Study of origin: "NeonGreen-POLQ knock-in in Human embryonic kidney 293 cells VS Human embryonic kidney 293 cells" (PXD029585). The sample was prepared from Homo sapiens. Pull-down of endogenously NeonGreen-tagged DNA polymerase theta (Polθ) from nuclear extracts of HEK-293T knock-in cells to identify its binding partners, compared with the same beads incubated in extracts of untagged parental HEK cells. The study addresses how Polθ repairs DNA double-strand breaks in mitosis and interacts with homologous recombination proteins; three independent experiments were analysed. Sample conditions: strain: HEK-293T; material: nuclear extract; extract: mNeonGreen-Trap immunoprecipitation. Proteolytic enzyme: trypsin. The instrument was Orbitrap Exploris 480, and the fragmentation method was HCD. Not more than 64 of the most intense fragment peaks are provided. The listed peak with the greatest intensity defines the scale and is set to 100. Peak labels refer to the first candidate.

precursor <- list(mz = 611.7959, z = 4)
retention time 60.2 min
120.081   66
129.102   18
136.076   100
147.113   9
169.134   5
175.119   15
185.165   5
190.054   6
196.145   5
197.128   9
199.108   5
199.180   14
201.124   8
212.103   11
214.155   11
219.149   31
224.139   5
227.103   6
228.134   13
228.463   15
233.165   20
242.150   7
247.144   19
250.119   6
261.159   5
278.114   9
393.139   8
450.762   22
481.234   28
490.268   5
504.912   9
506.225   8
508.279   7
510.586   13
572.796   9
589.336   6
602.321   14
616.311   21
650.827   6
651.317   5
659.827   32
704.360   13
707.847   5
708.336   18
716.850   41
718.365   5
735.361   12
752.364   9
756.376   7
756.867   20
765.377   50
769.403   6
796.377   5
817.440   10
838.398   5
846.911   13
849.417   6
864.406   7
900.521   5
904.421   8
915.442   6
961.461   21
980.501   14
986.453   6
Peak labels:
136.08	immonium Y
120.08	immonium F
765.38	y13++
716.85	y12++
659.83	y11++
219.15	a2
450.76	y7++
616.31	y10++
756.87	y13-NH3++
247.14	b2
708.34	y12-NH3++
175.12	y1
228.13	int. IN
846.91	y14++
510.59	y13+++
212.10	int. PN
572.80	y9++
278.11	int. NY
752.36	b6
904.42	y15++
393.14	int. NYD
506.23	int. INYD
508.28	y8++
756.38	y13-H2O++
650.83	y11-H2O++
250.12	int. NY-CO
900.52	y7
838.40	y14-NH3++
707.85	y12-H2O++
490.27	int. VINY
651.32	y11-NH3++
Peptide: FVINYDYPNSSEDYVHRIGR (0.99)
Modified residues: none; Bonds covered: 11 of 19; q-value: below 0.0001; Protein: Probable ATP-dependent RNA helicase DDX17 (DDX17, Q92841); Position in protein: 489-508; Taxon: Homo sapiens